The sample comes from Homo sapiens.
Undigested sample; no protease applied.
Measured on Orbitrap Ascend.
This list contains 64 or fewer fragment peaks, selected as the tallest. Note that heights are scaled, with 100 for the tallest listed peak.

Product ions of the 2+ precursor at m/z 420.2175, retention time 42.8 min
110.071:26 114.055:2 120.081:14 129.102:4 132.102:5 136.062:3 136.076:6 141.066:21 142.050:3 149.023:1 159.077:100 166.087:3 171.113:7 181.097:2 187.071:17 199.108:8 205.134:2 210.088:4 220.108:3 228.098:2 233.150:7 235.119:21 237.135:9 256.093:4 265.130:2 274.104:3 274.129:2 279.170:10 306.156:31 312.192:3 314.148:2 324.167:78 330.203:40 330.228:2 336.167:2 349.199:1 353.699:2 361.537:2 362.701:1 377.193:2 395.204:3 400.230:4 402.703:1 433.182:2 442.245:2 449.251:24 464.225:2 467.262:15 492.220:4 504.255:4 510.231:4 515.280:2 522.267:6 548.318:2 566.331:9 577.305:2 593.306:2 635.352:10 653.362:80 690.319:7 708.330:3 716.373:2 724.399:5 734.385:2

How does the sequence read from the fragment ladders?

The precursor at m/z 420.2175 with charge 2+ has a neutral mass of 838.420 Da.

The y series is read from the C-terminus and starts from water plus a proton (19.018):
y1 132.102: +113.084 = L/I
y2 233.150: +101.048 = T
y3 330.203: +97.053 = P
y4 467.262: +137.059 = H
y5 566.331: +99.069 = V
y6 653.362: +87.031 = S
y7 724.399: +71.037 = A
From the last y ion to the intact peptide (MH+): 115.03 = D

b series, reading in from the N-terminus, initial value a proton (1.007):
b 187.071: +186.064 = maybe W, or A + D, or E + G; order not shown
b 274.104: +87.033 = S
b 510.231: +236.127 = maybe H + V; order not shown
b 708.330: +198.099 = maybe P + T; order not shown
From the end of the b ladder to the whole peptide (MH+, less water): 113.09 = L/I

Spectrum assigned to DASVHPTL (calc. 838.418 Da). The steps do not tell L from I, so the letters chosen there are not shown by the ladders.

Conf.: 99%
Labelled peaks:
| m/z | ion |
|---|---|
| 110.071 | imm. H |
| 132.102 | y1 |
| 159.077 | a2 |
| 171.113 | internal-PT-CO |
| 181.097 | internal-PT-H2O |
| 187.071 | b2 |
| 199.108 | internal-PT |
| 233.150 | y2 |
| 235.119 | internal-HP |
| 237.135 | internal-VH |
| 256.093 | b3-H2O |
| 274.104 | b3 |
| 306.156 | internal-SVH-H2O |
| 312.192 | y3-H2O |
| 324.167 | internal-SVH |
| 330.203 | y3 |
| 336.167 | internal-HPT |
| 353.699 | y7-H2O 2+ |
| 362.701 | y7 2+ |
| 395.204 | internal-ASVH |
| 449.251 | y4-H2O |
| 467.262 | y4 |
| 492.220 | b5-H2O |
| 510.231 | b5 |
| 548.318 | y5-H2O |
| 566.331 | y5 |
| 635.352 | y6-H2O |
| 653.362 | y6 |
| 690.319 | b7-H2O |
| 708.330 | b7 |
| 724.399 | y7 |